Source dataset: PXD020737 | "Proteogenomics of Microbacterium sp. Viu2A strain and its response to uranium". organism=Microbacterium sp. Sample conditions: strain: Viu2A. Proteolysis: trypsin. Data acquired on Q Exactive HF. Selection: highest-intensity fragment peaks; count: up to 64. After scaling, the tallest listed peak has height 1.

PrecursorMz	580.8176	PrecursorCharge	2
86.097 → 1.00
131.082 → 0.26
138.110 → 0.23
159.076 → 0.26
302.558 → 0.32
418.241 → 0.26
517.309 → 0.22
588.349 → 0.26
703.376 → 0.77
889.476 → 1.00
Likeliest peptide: SALSVDAVGVSR - 99%
Formula: C48H85N15O18; Error: +0.8 ppm; Matched intensity: 88%; Cleavages seen: 6 of 11; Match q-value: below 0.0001; Stretches of unproven order: S1-A2, S4-V5, G9-R12
Annotation: 418.241 = y4 | 517.309 = y5 +V | 588.349 = y6 +A | 703.376 = y7 +D | 889.476 = y9 +SV | 159.076 = b2 +SA | 131.082 = a2 | 86.097 = immonium L/I